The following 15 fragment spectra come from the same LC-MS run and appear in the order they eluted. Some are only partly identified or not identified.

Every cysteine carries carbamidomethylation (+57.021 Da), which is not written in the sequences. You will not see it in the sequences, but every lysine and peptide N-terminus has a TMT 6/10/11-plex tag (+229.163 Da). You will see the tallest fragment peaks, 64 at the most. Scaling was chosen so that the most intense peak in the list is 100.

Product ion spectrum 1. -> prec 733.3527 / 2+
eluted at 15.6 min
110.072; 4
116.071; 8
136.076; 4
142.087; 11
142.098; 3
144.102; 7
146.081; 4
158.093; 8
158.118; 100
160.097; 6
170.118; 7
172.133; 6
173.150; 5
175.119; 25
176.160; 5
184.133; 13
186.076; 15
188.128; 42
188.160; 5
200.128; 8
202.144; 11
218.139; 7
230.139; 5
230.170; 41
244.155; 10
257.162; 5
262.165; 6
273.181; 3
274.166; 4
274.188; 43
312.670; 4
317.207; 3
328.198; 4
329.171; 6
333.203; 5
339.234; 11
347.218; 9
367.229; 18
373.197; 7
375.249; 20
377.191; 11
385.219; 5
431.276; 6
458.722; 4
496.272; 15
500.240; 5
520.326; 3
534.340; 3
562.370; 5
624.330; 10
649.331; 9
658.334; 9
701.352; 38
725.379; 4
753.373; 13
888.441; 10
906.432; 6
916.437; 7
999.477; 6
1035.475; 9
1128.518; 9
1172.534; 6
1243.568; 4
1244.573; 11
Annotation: y1 +R 175.119, y2 +V 274.188, b1 +H 367.229, b2 +E 496.272, b3 +Q 624.330, b4 +E 753.373, b4++ 377.191, b5 +Y 916.437, b5++ 458.722, y1-NH3 158.093, y2-NH3 257.162, y3-H2O 385.219, y5-CH4SO 649.331, y7-CH4SO 906.432, y8-CH4SO 1035.475, b6-CH4SO 999.477, b7-CH4SO 1128.518, a1 339.234, a4 725.379, a5 888.441, prec-CH4SO++ 701.352, imm H 110.072, imm Y 136.076, tag ion 230.170
Top candidate: HEQEYM(+15.99)EVR [very high]
Elemental formula: C59[13C]4H97N16[15N]O21S
Precursor error: +2.6 ppm
Measured neutral mass: 1464.691 Da

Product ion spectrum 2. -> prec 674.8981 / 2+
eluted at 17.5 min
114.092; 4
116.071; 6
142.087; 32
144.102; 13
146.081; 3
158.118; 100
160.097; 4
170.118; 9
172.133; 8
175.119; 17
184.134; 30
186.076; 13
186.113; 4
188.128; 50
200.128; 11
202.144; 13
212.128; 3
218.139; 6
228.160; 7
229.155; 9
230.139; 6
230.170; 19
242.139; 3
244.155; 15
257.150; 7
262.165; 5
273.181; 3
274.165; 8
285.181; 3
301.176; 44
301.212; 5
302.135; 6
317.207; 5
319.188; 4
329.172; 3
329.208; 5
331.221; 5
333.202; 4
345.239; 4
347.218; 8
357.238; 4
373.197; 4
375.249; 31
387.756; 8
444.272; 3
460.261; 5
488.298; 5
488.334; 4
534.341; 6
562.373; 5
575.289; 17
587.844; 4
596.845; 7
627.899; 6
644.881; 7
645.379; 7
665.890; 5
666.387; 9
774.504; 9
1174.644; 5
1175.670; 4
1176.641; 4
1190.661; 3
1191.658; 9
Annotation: y1 +R 175.119, y4 +KIE 774.504, y4++ 387.756, b1 +T 331.221, b2 +E 460.261, b3 +D 575.289, b6++ +KIE 587.844, prec-H2O++ 665.890, prec-NH3++ 666.387, tag ion 230.170
Top candidate: TEDKIER [high]
Elemental formula: C52[13C]8H103N13[15N]2O19
Precursor error: +3.9 ppm
Measured neutral mass: 1347.782 Da

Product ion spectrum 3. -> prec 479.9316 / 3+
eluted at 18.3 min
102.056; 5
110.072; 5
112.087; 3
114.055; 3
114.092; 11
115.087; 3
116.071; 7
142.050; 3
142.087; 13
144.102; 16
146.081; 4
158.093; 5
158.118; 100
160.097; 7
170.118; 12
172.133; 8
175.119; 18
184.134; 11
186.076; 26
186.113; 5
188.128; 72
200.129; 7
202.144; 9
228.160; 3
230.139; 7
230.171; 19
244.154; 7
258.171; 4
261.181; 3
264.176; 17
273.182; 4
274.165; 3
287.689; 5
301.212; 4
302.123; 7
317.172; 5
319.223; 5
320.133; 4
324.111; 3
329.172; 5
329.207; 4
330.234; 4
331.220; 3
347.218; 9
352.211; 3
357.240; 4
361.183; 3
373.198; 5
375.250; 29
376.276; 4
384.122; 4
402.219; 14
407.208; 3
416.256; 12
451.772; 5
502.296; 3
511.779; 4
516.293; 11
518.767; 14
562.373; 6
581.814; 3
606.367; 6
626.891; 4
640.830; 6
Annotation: y1 +R 175.119, y3 +MT 407.208, y6++ +KEE 511.779, b4++ 451.772, b5++ +E 516.293, b6++ +M 581.814, y1-NH3 158.093, imm E 102.056, imm R-NH3 112.087, tag ion 230.171
Top candidate: ADKEEMTR [high]
Elemental formula: C54[13C]8H106N14[15N]2O20S
Precursor error: +2.1 ppm
Measured neutral mass: 1436.773 Da

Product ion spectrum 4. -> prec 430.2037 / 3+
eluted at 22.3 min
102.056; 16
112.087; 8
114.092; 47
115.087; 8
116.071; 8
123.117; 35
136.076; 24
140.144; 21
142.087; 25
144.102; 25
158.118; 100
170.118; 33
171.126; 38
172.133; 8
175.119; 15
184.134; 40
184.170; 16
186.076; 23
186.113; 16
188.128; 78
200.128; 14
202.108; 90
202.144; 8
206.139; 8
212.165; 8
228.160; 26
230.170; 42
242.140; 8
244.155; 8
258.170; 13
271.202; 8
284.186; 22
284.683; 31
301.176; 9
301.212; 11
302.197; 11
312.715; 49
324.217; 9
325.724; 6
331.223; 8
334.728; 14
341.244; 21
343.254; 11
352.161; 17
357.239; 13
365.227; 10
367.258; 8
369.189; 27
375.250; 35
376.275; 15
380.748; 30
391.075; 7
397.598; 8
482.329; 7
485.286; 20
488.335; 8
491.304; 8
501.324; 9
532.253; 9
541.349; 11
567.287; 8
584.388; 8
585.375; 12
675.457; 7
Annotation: nothing assigned
Top candidate: unidentified
Measured neutral mass: 1287.589 Da

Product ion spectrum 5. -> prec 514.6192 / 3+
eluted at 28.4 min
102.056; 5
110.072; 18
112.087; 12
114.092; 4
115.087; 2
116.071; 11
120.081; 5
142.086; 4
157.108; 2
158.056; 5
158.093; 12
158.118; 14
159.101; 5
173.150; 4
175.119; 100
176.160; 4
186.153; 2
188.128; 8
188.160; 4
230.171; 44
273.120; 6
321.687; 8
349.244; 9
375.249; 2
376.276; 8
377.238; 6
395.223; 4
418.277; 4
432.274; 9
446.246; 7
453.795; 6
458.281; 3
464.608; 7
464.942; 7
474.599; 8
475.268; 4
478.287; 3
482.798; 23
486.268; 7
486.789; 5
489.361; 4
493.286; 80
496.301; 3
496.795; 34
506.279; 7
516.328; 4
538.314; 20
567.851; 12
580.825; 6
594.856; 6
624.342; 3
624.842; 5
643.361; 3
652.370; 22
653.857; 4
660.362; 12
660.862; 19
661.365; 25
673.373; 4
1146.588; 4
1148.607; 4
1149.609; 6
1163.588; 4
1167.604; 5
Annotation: y1 +R 175.119, b1 +F 377.238, b2 +E 506.279, b3++ +K 432.274, b4++ +E 496.795, y1-H2O 157.108, y1-NH3 158.093, y2-NH3 273.120, y4-CH4SO 486.268, a1 349.244, a2 478.287, prec-CH4SO+++ 493.286, imm E 102.056, imm R-NH3 112.087, imm F 120.081, tag ion 230.171
Top candidate: FEKEM(+15.99)IDR [very high]
Elemental formula: C62[13C]8H114N14[15N]2O20S
Precursor error: +2.1 ppm
Measured neutral mass: 1540.836 Da

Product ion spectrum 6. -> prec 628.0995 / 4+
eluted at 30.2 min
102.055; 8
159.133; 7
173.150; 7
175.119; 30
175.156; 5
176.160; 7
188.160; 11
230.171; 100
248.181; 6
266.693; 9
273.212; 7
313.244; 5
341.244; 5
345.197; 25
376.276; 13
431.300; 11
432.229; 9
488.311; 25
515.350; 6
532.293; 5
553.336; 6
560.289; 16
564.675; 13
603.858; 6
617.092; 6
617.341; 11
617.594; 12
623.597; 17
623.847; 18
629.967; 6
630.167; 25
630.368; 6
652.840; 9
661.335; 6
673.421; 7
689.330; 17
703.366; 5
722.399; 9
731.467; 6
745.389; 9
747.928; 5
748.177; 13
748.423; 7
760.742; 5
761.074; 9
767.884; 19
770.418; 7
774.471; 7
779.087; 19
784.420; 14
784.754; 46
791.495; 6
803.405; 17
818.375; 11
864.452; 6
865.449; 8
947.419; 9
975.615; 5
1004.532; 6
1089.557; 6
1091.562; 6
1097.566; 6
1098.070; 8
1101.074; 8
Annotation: y1 +R 175.119, y2++ +K 266.693, y5 +TSA 791.495, y7 +AL 975.615, y7++ 488.311, y11+++ 564.675, y15+++ 722.399, b1 +D 345.197, b2 +S 432.229, b3 +Q 560.289, b4 +E 689.330, b5 +E 818.375, b6 +E 947.419, b7++ +K 652.840, b8++ +T 703.366, b9++ +E 767.884, b10++ +A 803.405, b15+++ 779.087, y2-NH3 515.350, y4-NH3 673.421, y5-NH3 774.471, a3 532.293, a4 661.335, prec-H2O++++ 623.597, prec-NH3++++ 623.847, internal-EEEK 745.389, imm E 102.055, tag ion 230.171
Top candidate: DSQEEEKTEALTSAKR [very high]
Elemental formula: C97[13C]12H184N25[15N]3O38
Precursor error: +1.9 ppm
Measured neutral mass: 2508.369 Da

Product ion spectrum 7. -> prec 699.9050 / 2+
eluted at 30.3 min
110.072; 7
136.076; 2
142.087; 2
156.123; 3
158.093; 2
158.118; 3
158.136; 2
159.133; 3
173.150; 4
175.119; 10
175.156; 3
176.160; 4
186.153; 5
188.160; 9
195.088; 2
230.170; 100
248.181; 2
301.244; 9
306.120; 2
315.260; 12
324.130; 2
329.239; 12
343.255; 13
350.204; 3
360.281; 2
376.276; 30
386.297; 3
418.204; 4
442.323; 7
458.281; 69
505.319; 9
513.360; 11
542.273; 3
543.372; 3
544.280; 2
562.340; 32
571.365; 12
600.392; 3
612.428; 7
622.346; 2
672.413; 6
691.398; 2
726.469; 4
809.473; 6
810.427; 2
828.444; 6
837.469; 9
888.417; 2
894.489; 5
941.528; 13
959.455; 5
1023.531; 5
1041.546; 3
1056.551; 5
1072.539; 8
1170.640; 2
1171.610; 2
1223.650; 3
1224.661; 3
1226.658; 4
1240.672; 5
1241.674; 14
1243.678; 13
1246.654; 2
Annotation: y1 +K 376.276, y2 +E 505.319, y3 +G 562.340, y4++ +H 350.204, y5 +E 828.444, y6 +I 941.528, y7 +D 1056.551, b1 +L 343.255, b2 +D 458.281, b3 +I 571.365, b5 +EH 837.469, b6 +G 894.489, b7 +E 1023.531, y5-H2O 810.427, a1 315.260, a3 543.372, a5 809.473, prec-NH3++ 691.398, internal-HG 195.088, internal-EHG-H2O 306.120, internal-EHG 324.130, imm H 110.072, tag ion 230.170
Top candidate: LDIEHGEK [very high]
Elemental formula: C56[13C]8H105N13[15N]2O19
Precursor error: +2.4 ppm
Measured neutral mass: 1397.795 Da

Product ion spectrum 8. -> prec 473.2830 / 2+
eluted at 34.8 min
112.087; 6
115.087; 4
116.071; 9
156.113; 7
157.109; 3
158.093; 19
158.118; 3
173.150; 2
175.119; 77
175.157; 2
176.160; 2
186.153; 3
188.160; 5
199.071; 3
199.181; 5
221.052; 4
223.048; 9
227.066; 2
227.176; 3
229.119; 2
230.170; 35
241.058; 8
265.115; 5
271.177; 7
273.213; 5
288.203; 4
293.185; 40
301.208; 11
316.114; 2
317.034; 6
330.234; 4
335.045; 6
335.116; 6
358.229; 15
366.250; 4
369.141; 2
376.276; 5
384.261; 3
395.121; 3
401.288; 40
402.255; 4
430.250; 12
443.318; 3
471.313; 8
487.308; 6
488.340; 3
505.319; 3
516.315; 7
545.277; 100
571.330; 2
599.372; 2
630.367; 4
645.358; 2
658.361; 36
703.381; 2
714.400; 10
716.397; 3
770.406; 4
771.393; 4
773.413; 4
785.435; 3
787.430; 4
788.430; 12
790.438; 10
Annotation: nothing assigned
Top candidate: no peptide assigned
Measured neutral mass: 944.551 Da

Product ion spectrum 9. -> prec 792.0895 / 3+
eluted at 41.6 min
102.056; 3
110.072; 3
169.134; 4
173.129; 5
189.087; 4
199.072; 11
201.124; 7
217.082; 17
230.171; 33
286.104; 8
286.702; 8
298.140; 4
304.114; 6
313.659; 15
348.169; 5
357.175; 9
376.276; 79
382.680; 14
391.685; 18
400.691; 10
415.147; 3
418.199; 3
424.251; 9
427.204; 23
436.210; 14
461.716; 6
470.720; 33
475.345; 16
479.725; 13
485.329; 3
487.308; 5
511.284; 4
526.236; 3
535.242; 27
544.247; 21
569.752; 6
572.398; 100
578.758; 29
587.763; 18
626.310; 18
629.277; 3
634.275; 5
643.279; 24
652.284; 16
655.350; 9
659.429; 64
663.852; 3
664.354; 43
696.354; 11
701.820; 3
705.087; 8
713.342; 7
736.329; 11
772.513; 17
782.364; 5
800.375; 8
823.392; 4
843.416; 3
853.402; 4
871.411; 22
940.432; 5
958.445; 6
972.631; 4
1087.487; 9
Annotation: y1 +K 376.276, y2 +V 475.345, y3 +P 572.398, y3++ 286.702, y4 +S 659.429, y5 +L 772.513, y7 +SL 972.631, b2 +GH 424.251, b3 +S 511.284, b4 +D 626.310, b4++ 313.659, b5 +S 713.342, b5++ 357.175, b6 +S 800.375, b6++ 400.691, b7 +A 871.411, b7++ 436.210, b8 +S 958.445, b8++ 479.725, b9 +E 1087.487, b9++ 544.247, b10++ +S 587.763, b11++ +E 652.284, b12++ +V 701.820, b5-H2O++ 348.169, b6-H2O 782.364, b6-H2O++ 391.685, b7-H2O 853.402, b7-H2O++ 427.204, b8-H2O 940.432, b8-H2O++ 470.720, b9-H2O++ 535.242, b10-H2O++ 578.758, b11-H2O++ 643.279, b13-H2O++ 736.329, a7 843.416, internal-SL-CO 173.129, internal-SE-CO 189.087, internal-SE-H2O 199.072, internal-SL 201.124, internal-SE 217.082, internal-SES-H2O 286.104, internal-SES 304.114, imm E 102.056, imm H 110.072, tag ion 230.171
Top candidate: GHSDSSASESEVSLLSPVK [very high]
Elemental formula: C95[13C]8H170N24[15N]2O37
Precursor error: +1.6 ppm
Measured neutral mass: 2373.247 Da

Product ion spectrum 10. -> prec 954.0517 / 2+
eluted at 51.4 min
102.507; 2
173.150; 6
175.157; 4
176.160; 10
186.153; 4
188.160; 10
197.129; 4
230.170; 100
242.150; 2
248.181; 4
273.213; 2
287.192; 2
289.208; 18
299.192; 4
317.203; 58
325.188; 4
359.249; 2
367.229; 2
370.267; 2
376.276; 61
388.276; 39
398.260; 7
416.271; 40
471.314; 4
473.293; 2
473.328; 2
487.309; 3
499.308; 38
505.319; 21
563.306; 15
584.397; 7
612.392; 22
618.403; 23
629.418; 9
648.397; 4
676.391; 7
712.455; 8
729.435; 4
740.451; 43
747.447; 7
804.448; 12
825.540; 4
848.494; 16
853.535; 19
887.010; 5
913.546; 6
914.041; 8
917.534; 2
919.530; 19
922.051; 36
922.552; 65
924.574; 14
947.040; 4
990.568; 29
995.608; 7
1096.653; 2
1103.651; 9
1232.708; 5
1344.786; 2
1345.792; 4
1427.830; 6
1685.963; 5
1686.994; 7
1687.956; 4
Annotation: y1 +K 376.276, y2 +E 505.319, y3 +L 618.403, y4 +E 747.447, y5 +T 848.494, y6 +A 919.530, y7 +A 990.568, y8 +I 1103.651, y10 +LQ 1344.786, b1 +S 317.203, b2 +V 416.271, b3 +M(+15.99) 563.306, b4 +L 676.391, b5 +Q 804.448, b6 +I 917.534, y1-NH3 359.249, y2-H2O 487.309, y4-H2O 729.435, y11-CH4SO 1427.830, b2-H2O 398.260, b3-CH4SO 499.308, b4-CH4SO 612.392, b5-CH4SO 740.451, b6-CH4SO 853.535, b7-CH4SO 924.574, b8-CH4SO 995.608, b9-CH4SO 1096.653, a1 289.208, a2 388.276, a4 648.397, prec-CH4SO++ 922.051, internal-LQ 242.150, tag ion 230.170, prec-CH4SO++ iso1 922.552
Top candidate: SVM(+15.99)LQIAATELEK [very high]
Elemental formula: C78[13C]8H149N17[15N]2O26S
Precursor error: +2.0 ppm
Measured neutral mass: 1906.089 Da

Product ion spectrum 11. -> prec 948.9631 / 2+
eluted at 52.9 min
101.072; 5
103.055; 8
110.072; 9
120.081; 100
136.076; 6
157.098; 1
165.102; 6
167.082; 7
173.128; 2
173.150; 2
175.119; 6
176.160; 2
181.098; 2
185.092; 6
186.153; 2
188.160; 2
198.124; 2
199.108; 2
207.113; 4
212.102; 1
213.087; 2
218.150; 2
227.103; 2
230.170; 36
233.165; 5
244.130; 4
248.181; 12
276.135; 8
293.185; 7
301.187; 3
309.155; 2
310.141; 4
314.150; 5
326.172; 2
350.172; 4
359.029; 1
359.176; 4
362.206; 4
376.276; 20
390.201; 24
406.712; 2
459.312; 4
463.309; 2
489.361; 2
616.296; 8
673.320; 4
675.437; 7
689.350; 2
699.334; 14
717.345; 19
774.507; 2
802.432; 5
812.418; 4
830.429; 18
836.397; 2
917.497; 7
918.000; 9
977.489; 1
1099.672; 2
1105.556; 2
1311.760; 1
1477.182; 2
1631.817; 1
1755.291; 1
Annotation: nothing assigned
Top candidate: unassigned
Measured neutral mass: 1895.912 Da

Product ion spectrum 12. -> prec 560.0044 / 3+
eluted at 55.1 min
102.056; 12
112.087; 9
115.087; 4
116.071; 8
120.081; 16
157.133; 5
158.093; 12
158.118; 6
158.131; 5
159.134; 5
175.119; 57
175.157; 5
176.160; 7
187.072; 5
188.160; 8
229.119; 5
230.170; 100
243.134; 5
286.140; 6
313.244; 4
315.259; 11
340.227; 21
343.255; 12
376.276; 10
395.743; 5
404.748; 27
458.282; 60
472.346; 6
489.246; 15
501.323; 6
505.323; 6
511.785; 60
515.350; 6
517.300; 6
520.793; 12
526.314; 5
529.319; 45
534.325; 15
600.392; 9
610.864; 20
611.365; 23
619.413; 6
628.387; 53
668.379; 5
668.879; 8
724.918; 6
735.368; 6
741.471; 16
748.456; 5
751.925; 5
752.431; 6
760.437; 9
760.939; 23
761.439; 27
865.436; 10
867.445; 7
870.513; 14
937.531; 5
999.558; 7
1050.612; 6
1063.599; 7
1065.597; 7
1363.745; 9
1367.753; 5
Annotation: y1 +R 175.119, y3++ +FK 340.227, y4++ +E 404.748, y5 +E 937.531, y6 +L 1050.612, y8++ +AV 610.864, y9++ +D 668.379, b1 +L 343.255, b2 +D 458.282, b3 +A 529.319, b4 +V 628.387, b5 +L 741.471, b6 +E 870.513, b7 +E 999.558, y1-NH3 158.093, y2-NH3 515.350, y4-H2O++ 395.743, y6-NH3++ 517.300, a1 315.259, a3 501.323, a4 600.392, internal-DA 187.072, internal-LE 243.134, internal-DAV 286.140, imm E 102.056, imm R-NH3 112.087, imm F 120.081, tag ion 230.170, y8++ iso1 611.365, y9++ iso1 668.879
Top candidate: LDAVLEEFKR [very high]
Elemental formula: C71[13C]8H130N16[15N]2O21
Precursor error: +2.8 ppm
Measured neutral mass: 1676.991 Da

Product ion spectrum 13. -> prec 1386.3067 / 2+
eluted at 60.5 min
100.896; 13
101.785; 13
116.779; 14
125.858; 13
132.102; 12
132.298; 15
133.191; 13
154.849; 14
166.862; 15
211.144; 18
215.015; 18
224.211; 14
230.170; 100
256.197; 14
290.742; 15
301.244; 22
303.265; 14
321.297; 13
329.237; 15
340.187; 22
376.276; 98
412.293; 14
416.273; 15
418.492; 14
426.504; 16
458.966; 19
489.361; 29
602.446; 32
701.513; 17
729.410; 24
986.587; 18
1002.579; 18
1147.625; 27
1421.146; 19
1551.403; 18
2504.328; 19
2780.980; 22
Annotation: nothing assigned
Top candidate: unassigned
Measured neutral mass: 2770.599 Da

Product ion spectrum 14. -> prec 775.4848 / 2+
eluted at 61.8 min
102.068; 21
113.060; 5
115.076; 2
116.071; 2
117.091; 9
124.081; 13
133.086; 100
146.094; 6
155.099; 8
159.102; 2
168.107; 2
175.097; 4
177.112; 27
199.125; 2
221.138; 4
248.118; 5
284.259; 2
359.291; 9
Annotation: nothing assigned
Top candidate: unidentified
Measured neutral mass: 1548.955 Da

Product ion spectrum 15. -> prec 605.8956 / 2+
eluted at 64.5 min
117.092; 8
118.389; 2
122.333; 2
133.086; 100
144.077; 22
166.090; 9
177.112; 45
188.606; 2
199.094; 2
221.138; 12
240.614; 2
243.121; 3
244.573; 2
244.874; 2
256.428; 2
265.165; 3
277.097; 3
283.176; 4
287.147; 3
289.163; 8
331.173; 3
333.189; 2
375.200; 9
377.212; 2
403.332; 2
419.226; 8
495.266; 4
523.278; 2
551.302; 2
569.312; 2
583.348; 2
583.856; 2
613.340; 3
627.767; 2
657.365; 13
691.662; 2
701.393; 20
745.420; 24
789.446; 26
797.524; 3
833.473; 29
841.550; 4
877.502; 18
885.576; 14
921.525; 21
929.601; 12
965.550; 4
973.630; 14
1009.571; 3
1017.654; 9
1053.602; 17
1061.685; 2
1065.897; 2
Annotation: nothing assigned
Top candidate: unassigned
Measured neutral mass: 1209.777 Da

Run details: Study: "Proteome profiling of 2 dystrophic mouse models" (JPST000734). The sample was sourced from Mus musculus. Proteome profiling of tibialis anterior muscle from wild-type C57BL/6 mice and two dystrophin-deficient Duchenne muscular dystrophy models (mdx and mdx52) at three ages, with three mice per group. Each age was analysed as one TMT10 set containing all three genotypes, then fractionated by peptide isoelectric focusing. Sample details: strain: C57BL/6 background; material: tibialis anterior muscle; health: mixed: healthy and Duchenne muscular dystrophy models; time: 16 weeks of age; multiplexed genotypes: wild type, mdx, mdx52 (3 mice each); fraction: IEF fraction 60. Digestion enzyme: trypsin. Instrument: Q Exactive; fragmentation: HCD.